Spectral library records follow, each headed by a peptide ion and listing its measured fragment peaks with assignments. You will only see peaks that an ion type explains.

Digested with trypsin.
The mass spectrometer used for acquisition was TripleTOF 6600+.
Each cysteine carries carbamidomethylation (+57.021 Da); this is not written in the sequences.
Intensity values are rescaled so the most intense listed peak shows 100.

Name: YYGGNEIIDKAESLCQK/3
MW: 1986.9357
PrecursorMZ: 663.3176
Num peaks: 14
129.102 18 y1-H2O
136.075 54 immonium Y
299.138 83 a2
327.133 16 b2
635.331 6 y5
652.841 6 y11²⁺
764.355 6 y6
774.399 7 y13²⁺
1078.519 9 y9
1153.553 3 b10
1191.606 6 y10
1304.677 6 y11
1661.814 100 y15
1824.876 27 y16
Estimated confidence: firm

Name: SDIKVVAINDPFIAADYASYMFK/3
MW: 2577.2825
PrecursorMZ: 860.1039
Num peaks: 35
120.078 9 immonium F
129.102 5 y1-H2O
147.111 4 y1
217.135 10 internal PF-CO
245.129 6 internal PF
288.151 4 a3
327.128 4 internal NDP
360.156 6 internal DPF
398.277 4 internal KVVA
425.222 6 y3
444.253 4 b4
525.304 4 b5-H2O
528.290 11 b10²⁺
543.313 5 b5
588.289 11 y4
640.308 4 y11²⁺
642.385 12 b6
650.348 6 b12²⁺
675.317 15 y5
713.420 18 b7
746.366 11 y6
762.372 5 y13²⁺
826.505 19 b8
909.412 13 y7
940.544 6 b9
1024.447 27 y8
1037.572 4 b10-H2O
1055.571 48 b10
1095.481 50 y9
1152.625 15 b11
1166.528 100 y10
1279.603 24 y11
1281.675 3 b12-H2O
1299.705 23 b12
1426.657 13 y12
Estimated confidence: firm